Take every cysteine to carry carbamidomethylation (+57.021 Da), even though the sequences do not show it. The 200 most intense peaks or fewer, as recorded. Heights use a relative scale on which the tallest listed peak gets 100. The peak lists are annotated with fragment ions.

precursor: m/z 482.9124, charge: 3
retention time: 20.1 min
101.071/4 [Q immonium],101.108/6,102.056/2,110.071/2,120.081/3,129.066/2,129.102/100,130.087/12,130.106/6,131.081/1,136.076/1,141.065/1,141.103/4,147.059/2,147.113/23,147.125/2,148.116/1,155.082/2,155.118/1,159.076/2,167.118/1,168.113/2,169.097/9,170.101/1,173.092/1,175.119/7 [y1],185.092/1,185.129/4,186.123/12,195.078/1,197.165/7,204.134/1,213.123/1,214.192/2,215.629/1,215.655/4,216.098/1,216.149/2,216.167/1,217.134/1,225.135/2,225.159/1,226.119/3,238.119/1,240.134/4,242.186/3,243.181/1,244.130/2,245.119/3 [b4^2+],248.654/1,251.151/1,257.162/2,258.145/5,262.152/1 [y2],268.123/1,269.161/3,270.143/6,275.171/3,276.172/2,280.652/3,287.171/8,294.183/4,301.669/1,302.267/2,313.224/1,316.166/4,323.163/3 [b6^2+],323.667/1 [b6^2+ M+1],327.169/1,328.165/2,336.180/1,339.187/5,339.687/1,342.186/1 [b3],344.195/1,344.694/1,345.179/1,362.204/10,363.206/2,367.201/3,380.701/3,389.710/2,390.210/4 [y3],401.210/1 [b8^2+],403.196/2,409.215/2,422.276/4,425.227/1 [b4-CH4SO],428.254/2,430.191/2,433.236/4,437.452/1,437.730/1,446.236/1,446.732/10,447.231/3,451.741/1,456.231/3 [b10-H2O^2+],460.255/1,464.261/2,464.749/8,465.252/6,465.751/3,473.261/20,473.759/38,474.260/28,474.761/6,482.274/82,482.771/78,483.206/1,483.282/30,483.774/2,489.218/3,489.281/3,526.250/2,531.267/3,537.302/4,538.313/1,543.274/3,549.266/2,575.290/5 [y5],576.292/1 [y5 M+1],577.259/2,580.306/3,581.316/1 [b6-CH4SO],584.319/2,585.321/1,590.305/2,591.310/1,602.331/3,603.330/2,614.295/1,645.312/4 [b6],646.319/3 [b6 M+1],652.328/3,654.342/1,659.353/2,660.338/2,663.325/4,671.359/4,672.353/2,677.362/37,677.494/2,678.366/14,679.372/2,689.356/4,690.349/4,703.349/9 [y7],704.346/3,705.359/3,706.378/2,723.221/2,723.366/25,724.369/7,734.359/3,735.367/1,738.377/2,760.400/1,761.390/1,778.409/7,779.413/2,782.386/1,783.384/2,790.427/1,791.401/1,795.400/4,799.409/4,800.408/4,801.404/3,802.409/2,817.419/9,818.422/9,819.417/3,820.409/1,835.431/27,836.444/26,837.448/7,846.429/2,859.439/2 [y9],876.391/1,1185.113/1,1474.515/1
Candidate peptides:
- RGQM[+15.9949]VGVGAGQQSR (good)
PTMs: oxidation on M4
Formula: C56H99N23O20S
Share of listed intensity explained: 5%
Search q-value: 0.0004
Precursor neutral mass: 1445.715 Da
Likely interfering peptide: KGTPFASQK (2+), giving y1 147.113, b2 186.123, y2 275.171, b3 287.171, y3 362.204, y5 580.306, b6 602.331, y6 677.362, y7 778.409, b8 817.419, y8 835.431

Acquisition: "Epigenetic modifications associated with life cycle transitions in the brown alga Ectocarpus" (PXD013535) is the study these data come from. Sample: Ectocarpus siliculosus. Recorded for this sample: strain: Ec32; material: histones from isolated nuclei; extract: acid-extracted histones, SDS-PAGE gel band, protease digest. Cleaved with trypsin. Instrument used: Q Exactive HF-X. Fragmentation used: HCD.